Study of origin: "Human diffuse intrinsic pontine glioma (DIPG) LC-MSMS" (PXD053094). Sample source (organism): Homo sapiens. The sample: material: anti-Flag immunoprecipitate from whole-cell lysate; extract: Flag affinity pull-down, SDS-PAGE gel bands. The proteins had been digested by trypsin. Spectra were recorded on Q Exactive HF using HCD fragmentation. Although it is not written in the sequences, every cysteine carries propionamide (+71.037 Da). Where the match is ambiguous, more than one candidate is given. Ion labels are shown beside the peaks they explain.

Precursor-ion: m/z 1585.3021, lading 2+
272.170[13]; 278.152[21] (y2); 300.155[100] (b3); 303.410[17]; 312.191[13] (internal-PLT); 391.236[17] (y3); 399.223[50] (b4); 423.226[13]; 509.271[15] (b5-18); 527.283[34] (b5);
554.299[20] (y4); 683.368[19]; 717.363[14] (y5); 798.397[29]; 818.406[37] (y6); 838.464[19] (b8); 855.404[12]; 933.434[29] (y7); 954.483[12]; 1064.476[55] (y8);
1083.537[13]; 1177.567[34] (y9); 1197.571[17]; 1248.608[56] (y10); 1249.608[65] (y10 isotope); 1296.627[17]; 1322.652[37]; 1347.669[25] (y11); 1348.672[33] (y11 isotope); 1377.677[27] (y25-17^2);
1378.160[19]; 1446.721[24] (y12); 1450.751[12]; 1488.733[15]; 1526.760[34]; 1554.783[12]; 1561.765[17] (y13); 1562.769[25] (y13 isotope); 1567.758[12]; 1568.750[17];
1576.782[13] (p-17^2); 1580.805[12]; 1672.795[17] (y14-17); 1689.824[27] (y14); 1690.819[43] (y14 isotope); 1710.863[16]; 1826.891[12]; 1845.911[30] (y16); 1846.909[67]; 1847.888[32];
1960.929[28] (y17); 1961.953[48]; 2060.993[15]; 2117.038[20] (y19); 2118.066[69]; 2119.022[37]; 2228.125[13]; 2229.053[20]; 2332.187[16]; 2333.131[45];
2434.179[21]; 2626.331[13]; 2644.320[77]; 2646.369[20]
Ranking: {"DALVQPLTSQGVDGVQDVVALMDTYYLMK": 0.99}
Mods: none; Calculated monoisotopic mass: 3168.5723 Da; Error: +5.5 ppm; Cleavages seen: 20 of 28; Protein: Replication factor C subunit 1 (RFC1, P35251); Protein positions: 1004-1032; Protein's organism: Homo sapiens; Precursor neutral mass: 3168.590 Da; Residues the ladder does not order: D1-L3, P6-T8, S9-Q10, G11-V12, G14-V15, M28-K29